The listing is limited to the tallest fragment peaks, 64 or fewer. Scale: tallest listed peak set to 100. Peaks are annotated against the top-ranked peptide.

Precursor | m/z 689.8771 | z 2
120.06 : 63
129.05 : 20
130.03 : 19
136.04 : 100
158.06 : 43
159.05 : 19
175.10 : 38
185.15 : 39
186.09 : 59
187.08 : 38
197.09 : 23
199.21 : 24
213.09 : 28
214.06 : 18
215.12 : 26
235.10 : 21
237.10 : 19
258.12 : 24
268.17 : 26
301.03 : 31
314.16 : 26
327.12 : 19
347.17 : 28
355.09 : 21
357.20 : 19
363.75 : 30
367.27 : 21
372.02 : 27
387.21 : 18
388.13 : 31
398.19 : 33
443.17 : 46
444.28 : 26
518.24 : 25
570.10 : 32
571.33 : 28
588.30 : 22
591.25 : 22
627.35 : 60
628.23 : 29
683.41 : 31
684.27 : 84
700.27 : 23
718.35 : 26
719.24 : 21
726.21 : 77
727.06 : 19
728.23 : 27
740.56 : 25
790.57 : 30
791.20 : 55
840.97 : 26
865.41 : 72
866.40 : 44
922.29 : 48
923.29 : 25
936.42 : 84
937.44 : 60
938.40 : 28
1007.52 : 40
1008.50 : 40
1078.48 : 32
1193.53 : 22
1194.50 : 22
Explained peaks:
* 120.06 = imm. F
* 158.06 = a2
* 175.10 = y1
* 186.09 = b2
* 301.03 = b3
* 355.09 = b4-NH3
* 372.02 = b4
* 387.21 = y3
* 443.17 = b5
* 571.33 = y5
* 588.30 = y11-H2O++
* 718.35 = y6
* 865.41 = y7
* 866.40 = y7 iso1
* 936.42 = y8
* 937.44 = y8 iso1
* 1007.52 = y9
* 1078.48 = y10
* 1193.53 = y11
Best match: NADAAAFFALIVR
How sure: 99%
Next best: -
Modified residues: none
Formula: C64H99N17O17
Precursor error: -0.6 ppm
Share of listed intensity explained: 35%
Bond coverage: 9 of 12
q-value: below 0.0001
Precursor neutral mass: 1377.740 Da

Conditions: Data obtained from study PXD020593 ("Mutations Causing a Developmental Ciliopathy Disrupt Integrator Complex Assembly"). The study covers Drosophila melanogaster and Homo sapiens. Experimental condition: strain: S2. The proteins had been digested by trypsin. Measurements were performed with Orbitrap Fusion as the instrument. Low-resolution MS/MS; allow 0.5 m/z on fragment masses.